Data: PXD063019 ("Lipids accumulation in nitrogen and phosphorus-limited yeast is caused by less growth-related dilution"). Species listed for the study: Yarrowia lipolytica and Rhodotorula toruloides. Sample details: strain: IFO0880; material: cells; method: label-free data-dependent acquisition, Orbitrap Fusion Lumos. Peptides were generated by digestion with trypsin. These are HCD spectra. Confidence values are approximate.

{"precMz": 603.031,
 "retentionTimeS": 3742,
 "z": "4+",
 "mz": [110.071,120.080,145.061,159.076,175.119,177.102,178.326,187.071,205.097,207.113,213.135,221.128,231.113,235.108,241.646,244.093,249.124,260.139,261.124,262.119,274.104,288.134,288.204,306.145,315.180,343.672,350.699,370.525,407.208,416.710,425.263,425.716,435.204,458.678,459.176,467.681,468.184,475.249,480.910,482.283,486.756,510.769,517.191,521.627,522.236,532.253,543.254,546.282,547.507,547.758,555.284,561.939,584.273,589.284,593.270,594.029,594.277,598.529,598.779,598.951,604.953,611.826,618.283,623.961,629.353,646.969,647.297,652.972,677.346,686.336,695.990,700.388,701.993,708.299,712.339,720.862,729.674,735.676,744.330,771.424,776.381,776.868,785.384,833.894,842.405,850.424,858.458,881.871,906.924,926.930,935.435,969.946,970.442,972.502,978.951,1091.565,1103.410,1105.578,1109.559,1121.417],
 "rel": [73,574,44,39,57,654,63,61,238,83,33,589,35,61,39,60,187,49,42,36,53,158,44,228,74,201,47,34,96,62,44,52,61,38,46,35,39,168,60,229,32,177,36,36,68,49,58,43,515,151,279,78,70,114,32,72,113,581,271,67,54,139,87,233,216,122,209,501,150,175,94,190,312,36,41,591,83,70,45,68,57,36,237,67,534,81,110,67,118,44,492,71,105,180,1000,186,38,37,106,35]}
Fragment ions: 978.95 is y18^2, 177.10 is a2, 720.86 is y13^2, 221.13 is int FT-CO, 598.53 is precursor-H2O^4, 120.08 is immonium F, 842.41 is y15^2, 652.97 is y18^3, 935.44 is y17^2, 701.99 is y19^3, 555.28 is y10^2, 598.78 is precursor-NH3^4, 205.10 is b2, 785.38 is y14^2, 623.96 is y17^3, 482.28 is y4, 306.15 is b3, 629.35 is y5, 700.39 is y6, 249.12 is int FT, 972.50 is y9, 288.13 is b3-H2O, 677.35 is y12^2, 611.83 is y11^2, 906.92 is y16^2, 858.46 is y8, 1109.56 is y10, 970.44 is y18-NH3^2, 207.11 is int FS-CO, 561.94 is y15^3, 315.18 is y5^2, 110.07 is immonium H, 969.95 is y18-H2O^2, 735.68 is y20^3, 522.24 is b5-H2O, 771.42 is y7, 833.89 is y15-NH3^2, 881.87 is b17-H2O^2, 435.20 is b4-H2O, 187.07 is int GE, 235.11 is int FS, 244.09 is int EN, 480.91 is y13^3, 776.38 is y14-H2O^2, 175.12 is y1, 604.95 is y16^3, 274.10 is int SGE, 350.70 is y6^2, 145.06 is int SG, 425.26 is y3, 288.20 is y2, 926.93 is y17-NH3^2, 546.28 is y10-H2O^2, 159.08 is int SA, 241.65 is y4^2, 708.30 is b7-H2O, 776.87 is y14-NH3^2, 231.11 is int FT-H2O, 370.53 is y10^3, 213.14 is y3^2, 486.76 is y9^2
Putative peptide: GFTFSGENESMLHNSAAFGHLR (near certain)
Modified residues: none
Formula: C105H153N31O33S
Cleavages seen: 20 of 21
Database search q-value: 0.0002
Observed mass: 2408.095 Da
Stretches of unproven order: G1-F2